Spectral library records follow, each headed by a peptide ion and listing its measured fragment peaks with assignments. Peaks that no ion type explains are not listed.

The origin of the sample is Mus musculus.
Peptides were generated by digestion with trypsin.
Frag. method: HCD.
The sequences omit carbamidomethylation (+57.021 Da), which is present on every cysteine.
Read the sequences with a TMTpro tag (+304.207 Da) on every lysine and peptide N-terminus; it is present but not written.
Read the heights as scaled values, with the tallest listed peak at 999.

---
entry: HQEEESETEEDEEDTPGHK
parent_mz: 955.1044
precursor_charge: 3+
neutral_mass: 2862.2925
mzs: [110.0714,231.0979,245.0766,294.6931,305.2146,323.2041,371.7299,414.2781,422.2545,442.2740,451.3203,479.2345,479.7674,522.7498,535.2831,570.3323,578.2661,587.2704,588.3772,608.8102,628.7902,637.7962,645.3998,693.3104,702.3179,742.4526,766.8378,824.3524,828.4195,843.5020,929.4617,940.4292,949.1044,949.4373,957.4599,958.5306,1001.9034,1010.9120,1044.4952,1087.5663,1173.5371,1203.0088,1256.5703,1274.5934,1403.6316,1532.6606,1647.6964,2020.8041]
intensities: [157,56,71,305,95,234,732,94,219,268,484,158,109,146,76,226,168,114,231,82,146,184,228,72,146,999,109,173,113,166,85,67,108,218,178,57,61,105,91,69,180,59,71,77,78,73,136,108]
ann: ["imm. H","internal-ET","internal-ED","y2^2","intact tag","y3^2","y4^2","a1","y5^2","b1","y1","b5^2","y6^2","b6^2","y7-H2O^2","b2","b7-H2O^2","b7^2","y2","y8^2","b8-H2O^2","b8^2","y3","b9-H2O^2","b9^2","y4","b10^2","b11^2","b4","y5","a5","b5-NH3","precursor-H2O^3","precursor-NH3^3","b5","y6","b14-H2O^2","b14^2","b6","y7","b7","y18-NH3^2","b8-H2O","b8","b9","b10","b11","b14"]
Posterior probability: 0.99

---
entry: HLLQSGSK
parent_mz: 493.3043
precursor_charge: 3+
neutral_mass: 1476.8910
mzs: [110.0712,117.0659,145.0607,188.1029,198.0875,216.0978,221.6404,242.1499,269.6801,278.1829,289.1852,305.2133,334.7251,396.7314,398.7543,414.2796,433.2644,442.2744,451.3214,487.6301,514.2986,527.3636,538.3534,555.3592,595.3752,640.4488,664.3966,668.4429,682.4070,792.4536,793.4387,796.5026,810.4647,923.5508]
intensities: [80,30,27,18,21,29,230,35,35,330,25,65,93,99,87,134,22,999,210,18,44,78,148,566,280,39,35,287,505,46,167,21,118,27]
ann: ["imm. H","internal-SG-CO","internal-SG","internal-QS-CO","internal-QS-H2O","internal-QS","b1^2","internal-LQ","y2^2","b2^2","y3-H2O^2","intact tag","b3^2","y5-H2O^2","b4^2","a1","b5-H2O^2","b1","y1","precursor-NH3^3","b7^2","a2","y2","b2","y3","a3","y4-H2O","b3","y4","y5-H2O","y5-NH3","b4","y5","y6"]
Posterior probability: 0.99